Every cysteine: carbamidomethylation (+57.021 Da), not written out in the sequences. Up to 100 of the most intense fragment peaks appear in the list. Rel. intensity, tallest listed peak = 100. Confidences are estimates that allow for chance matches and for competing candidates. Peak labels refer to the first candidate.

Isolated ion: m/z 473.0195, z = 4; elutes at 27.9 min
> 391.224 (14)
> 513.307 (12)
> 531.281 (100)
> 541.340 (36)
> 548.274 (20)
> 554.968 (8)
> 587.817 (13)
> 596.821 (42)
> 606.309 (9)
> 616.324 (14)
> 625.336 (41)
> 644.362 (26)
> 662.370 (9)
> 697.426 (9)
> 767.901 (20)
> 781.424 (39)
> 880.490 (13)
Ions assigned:
| m/z | ion |
|---|---|
| 391.22 | y7^2 |
| 531.28 | y5 |
| 541.34 | b5 |
| 554.97 | y16^3 |
| 587.82 | y11-H2O^2 |
| 596.82 | y11^2 |
| 616.32 | y12-H2O^2 |
| 625.34 | y12^2 |
| 644.36 | y6 |
| 662.37 | internal-PNTVHI |
| 697.43 | b7 |
| 767.90 | y15^2 |
| 781.42 | y7 |
| 880.49 | y8 |
Proposed sequence: LLKGEVGPNTVHIPTGEK
Assignment confidence: 0.99
Modifications: none; Elemental formula: C84H141N23O26; Calculated monoisotopic mass: 1888.0418 Da; Matched intensity: 90%; Stretches of unproven order: G4-E5, P8-T10, P14-K18

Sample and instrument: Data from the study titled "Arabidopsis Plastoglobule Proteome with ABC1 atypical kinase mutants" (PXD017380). Sample: Arabidopsis thaliana. Sample conditions: strain: Col-0; time: 2.5 weeks growth; medium: soil, 16 hour photoperiod. Cleavage enzyme: trypsin. Run on Q Exactive.